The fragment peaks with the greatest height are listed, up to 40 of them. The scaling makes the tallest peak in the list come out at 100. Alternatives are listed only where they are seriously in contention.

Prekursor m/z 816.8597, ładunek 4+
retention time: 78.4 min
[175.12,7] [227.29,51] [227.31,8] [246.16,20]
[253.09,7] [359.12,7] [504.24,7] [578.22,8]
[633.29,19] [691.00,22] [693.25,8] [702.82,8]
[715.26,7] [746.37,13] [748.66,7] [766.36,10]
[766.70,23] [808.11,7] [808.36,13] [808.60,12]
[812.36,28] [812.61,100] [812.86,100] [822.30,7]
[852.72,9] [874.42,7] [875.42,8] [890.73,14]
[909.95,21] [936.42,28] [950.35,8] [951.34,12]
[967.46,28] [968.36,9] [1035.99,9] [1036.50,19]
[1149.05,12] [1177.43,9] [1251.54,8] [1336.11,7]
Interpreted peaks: 812.61 (precursor-NH3^4+), 812.86 (precursor-NH3^4+ iso1), 936.42 (y23^3+), 812.36 (precursor-H2O^4+), 967.46 (y16^2+), 766.70 (y19^3+ iso1), 691.00 (y17^3+), 909.95 (y15^2+), 246.16 (y2), 1036.50 (y17^2+ iso1), 633.29 (y5), 890.73 (y22^3+), 746.37 (y6), 1149.05 (y19^2+), 951.34 (b8-NH3), 766.36 (y19^3+), 1035.99 (y17^2+), 1177.43 (b10-NH3), 968.36 (b8), 875.42 (y7), 693.25 (b6-NH3), 950.35 (b8-H2O), 578.22 (b5-NH3), 359.12 (b3), 175.12 (y1), 253.09 (int(HD)), 504.24 (y4), 715.26 (b12-NH3^2+), 822.30 (b7-NH3)
Leading candidate: QDDVHDEEPEHDAFRLPTEEELEEEAR
Reliability: 0.99
PTMs: none; Molecular formula: C136H202N38O56; Calculated mass: 3263.4127 Da; Matched intensity: 81%; Bond coverage: 13 of 26; Residues whose order the peaks leave open: Q1-D3, D6-E8, P9-E10, A13-E20

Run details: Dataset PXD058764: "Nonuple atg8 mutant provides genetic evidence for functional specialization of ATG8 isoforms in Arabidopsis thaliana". The sample analysed here came from Arabidopsis thaliana. Conditions of this sample: strain: Col-0; material: seedlings, 7-day-old; extract: streptavidin pull-down of biotinylated proteins, on-bead trypsin digest. Digestion of the proteins employed trypsin. Run on Orbitrap Exploris 480, fragmented with HCD.